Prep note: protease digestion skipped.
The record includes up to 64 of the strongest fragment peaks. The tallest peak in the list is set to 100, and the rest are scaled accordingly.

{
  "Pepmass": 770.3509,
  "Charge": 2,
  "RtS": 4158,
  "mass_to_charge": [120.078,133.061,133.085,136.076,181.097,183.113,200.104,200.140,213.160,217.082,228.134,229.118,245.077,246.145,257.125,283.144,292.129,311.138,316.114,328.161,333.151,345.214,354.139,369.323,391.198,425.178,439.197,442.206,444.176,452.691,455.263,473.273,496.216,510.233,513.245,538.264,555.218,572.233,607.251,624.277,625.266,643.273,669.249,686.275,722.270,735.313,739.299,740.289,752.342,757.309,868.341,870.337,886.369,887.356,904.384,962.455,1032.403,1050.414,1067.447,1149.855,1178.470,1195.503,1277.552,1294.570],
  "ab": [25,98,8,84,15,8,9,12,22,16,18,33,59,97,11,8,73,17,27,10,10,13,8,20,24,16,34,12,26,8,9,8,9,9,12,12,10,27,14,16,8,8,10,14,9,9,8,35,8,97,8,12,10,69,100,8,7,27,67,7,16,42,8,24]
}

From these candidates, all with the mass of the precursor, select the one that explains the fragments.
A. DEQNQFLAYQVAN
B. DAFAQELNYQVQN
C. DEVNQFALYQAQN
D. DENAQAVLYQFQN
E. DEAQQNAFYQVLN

The answer is E. For the b and y ions, the match counts are 2 for A, 1 for B, 2 for C, 2 for D and 14 for E.

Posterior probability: 99%
Labelled peaks: [(133.061, "y1"), (246.145, "y2"), (345.214, "y3"), (473.273, "y4"), (245.077, "b2"), (316.114, "b3"), (444.176, "b4"), (572.233, "b5"), (686.275, "b6"), (757.309, "b7"), (904.384, "b8"), (1067.447, "b9"), (1195.503, "b10"), (1294.570, "b11"), (228.134, "y2-H2O"), (229.118, "y2-NH3"), (455.263, "y4-H2O"), (669.249, "b6-NH3"), (739.299, "b7-H2O"), (740.289, "b7-NH3"), (886.369, "b8-H2O"), (887.356, "b8-NH3"), (1050.414, "b9-NH3"), (1178.470, "b10-NH3"), (1277.552, "b11-NH3"), (217.082, "a2"), (200.104, "int(AQ)"), (213.160, "int(VL)"), (257.125, "int(QQ)"), (283.144, "int(FY-CO)"), (292.129, "int(YQ)"), (311.138, "int(FY)"), (328.161, "int(AQQ)"), (391.198, "int(YQV)"), (439.197, "int(FYQ)"), (442.206, "int(AQQN)"), (510.233, "int(AFYQ)"), (538.264, "int(FYQV)"), (136.076, "Imm-Y")]